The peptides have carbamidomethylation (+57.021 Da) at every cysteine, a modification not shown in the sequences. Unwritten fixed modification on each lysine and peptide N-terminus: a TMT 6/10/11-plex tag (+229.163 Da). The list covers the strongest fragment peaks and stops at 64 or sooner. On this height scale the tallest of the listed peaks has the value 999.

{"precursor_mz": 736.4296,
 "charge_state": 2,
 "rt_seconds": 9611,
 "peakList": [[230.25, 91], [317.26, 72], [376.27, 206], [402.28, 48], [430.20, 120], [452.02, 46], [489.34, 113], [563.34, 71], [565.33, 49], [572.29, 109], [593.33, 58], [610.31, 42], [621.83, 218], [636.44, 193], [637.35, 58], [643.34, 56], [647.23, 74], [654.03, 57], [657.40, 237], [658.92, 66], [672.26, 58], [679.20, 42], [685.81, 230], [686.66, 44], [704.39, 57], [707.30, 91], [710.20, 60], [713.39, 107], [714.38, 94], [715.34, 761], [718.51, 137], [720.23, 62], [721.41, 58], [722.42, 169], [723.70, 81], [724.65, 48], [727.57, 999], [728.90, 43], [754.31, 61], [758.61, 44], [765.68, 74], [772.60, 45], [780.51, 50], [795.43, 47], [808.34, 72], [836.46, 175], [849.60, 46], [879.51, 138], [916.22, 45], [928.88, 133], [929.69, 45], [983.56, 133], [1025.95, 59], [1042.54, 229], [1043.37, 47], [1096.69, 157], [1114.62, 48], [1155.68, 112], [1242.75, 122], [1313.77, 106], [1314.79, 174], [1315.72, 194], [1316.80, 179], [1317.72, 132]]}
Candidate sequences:
  SIYNEFLK (99%)
Calculated mass: 1470.8488 Da | Matched intensity: 38% | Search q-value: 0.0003
Peaks accounted for: {"precursor-H2O 2+": 727.57, "y6": 1042.54, "y1": 376.27, "y3": 636.44, "b5": 836.46, "b7": 1096.69, "y5": 879.51, "b6": 983.56, "b2": 430.20, "y2": 489.34, "y7": 1155.68, "b4": 707.30, "b1": 317.26, "y3 M+1": 637.35, "b3": 593.33, "a3": 565.33, "a2": 402.28, "y6 M+1": 1043.37}

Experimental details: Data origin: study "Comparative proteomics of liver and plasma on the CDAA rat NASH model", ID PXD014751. This sample is of Rattus norvegicus origin. Sample details: strain: Han Wistar (RjHan:WI); time: 12 weeks on diet; diet: CDAA and CSAA animals mixed in one TMT plex. Peptides were generated by digestion with trypsin. The peptide ions were fragmented by CID; the mass spectrometer was Orbitrap Fusion Lumos. Expect fragment mass errors of up to 0.5 m/z.